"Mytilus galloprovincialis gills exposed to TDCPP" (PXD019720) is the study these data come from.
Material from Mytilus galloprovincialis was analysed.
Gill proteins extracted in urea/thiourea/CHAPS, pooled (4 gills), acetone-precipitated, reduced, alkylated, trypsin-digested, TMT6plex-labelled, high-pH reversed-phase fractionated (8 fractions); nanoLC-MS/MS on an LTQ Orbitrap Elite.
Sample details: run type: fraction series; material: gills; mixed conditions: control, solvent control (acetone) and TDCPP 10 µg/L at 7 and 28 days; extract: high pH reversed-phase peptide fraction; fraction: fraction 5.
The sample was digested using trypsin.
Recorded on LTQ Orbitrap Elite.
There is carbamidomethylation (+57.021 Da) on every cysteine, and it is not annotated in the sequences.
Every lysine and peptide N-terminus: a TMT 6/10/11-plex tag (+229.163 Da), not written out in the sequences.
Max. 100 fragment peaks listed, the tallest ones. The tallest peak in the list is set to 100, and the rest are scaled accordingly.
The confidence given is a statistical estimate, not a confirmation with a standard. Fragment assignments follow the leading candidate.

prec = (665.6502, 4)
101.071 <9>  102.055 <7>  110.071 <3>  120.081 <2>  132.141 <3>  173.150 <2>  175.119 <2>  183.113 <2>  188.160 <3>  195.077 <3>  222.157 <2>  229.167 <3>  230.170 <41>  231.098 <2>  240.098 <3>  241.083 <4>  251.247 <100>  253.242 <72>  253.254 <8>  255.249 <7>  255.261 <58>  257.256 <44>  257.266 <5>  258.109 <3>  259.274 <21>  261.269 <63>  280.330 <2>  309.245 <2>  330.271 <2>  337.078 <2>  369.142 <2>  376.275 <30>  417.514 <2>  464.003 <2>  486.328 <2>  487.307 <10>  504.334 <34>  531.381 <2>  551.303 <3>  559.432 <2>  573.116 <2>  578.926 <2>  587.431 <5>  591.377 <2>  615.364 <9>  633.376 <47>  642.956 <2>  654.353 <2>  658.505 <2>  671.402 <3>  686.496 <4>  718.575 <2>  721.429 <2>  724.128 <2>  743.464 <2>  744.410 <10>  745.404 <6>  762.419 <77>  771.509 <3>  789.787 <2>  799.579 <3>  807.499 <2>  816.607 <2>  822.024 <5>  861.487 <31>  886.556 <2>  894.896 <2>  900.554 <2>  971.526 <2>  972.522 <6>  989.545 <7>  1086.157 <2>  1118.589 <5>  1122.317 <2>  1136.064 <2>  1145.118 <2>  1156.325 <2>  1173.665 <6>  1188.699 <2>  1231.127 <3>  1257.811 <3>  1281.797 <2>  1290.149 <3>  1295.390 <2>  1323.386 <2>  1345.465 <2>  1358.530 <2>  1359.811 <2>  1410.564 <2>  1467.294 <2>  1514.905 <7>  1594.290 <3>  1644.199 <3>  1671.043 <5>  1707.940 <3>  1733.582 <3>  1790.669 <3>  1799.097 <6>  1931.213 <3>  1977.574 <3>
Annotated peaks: {"376.28": "y1", "504.33": "y2", "633.38": "y3", "762.42": "y4", "861.49": "y5", "989.55": "y6", "1118.59": "y7", "587.43": "b1", "686.50": "b2", "799.58": "b3", "578.93": "b4²⁺", "642.96": "b5²⁺", "771.51": "b7²⁺", "1671.04": "b8", "1799.10": "b9", "487.31": "y2-NH3", "615.36": "y3-H2O", "744.41": "y4-H2O", "972.52": "y6-NH3", "559.43": "a1", "658.51": "a2", "101.07": "immonium Q", "102.06": "immonium E", "230.17": "tag ion"}
Peptide call: KVIKQEQEQVEEQK
Posterior probability: 0.99
Formula: C106[13C]16H207N25[15N]4O35 | Monoisotopic mass: 2658.5728 Da | Precursor mass error: -0.4 ppm | Cleavages seen: 12 of 13 | Protein match: Cilia- and flagella-associated protein 45 (MGAL_10B036346, A0A8B6EZW6) | Residues: 336-349 | Residues the ladder does not order: E6-Q7